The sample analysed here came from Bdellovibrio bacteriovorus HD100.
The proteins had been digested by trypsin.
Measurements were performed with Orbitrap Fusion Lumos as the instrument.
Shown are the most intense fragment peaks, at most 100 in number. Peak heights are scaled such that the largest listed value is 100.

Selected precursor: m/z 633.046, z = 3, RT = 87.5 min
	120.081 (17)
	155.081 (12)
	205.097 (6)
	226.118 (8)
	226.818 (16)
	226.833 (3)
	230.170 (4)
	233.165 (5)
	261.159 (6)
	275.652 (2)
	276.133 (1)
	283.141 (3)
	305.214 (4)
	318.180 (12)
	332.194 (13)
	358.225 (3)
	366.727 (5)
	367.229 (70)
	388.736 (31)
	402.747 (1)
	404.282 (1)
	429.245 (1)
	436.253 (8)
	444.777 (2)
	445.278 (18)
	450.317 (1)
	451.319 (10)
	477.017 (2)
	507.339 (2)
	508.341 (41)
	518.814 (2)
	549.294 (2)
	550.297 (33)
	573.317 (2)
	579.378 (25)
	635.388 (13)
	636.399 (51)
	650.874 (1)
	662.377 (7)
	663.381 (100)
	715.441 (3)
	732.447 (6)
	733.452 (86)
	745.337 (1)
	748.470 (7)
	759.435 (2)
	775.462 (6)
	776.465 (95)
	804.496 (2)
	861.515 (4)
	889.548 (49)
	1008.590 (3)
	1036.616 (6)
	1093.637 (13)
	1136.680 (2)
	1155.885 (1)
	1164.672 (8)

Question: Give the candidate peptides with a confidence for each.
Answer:
* [TMTpro]-MNLILFGAPGAGK[TMTpro], 99%

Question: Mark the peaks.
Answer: {"120.081": "F immonium", "155.081": "int. PG", "205.097": "int. FG", "226.118": "int. GAP", "233.165": "int. LF-CO", "261.159": "int. LF", "276.133": "int. FGA", "283.141": "int. GAPG", "305.214": "cleaved tag", "318.180": "int. LFG", "367.229": "y(5) 2+", "402.747": "y(6) 2+", "436.253": "b(1)", "451.319": "y(1)", "508.341": "y(2)", "550.297": "b(2)", "579.378": "y(3)", "635.388": "a(3)", "636.399": "y(4)", "663.381": "b(3)", "733.452": "y(5)", "748.470": "a(4)", "759.435": "b(4)-NH3", "776.465": "b(4)", "804.496": "y(6)", "861.515": "y(7)", "889.548": "b(5)", "1036.616": "b(6)", "1093.637": "b(7)", "1136.680": "a(8)", "1164.672": "b(8)"}

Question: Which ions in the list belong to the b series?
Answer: b1, b2, b3, b4, b5, b6, b7 and b8.

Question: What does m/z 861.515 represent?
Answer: The peak at m/z 861.515 is assigned to y(7), which represents the last 7 residues (GAPGAGK), charge 1+.

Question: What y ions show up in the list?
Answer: y1, y2, y3, y4, y5, y6 and y7.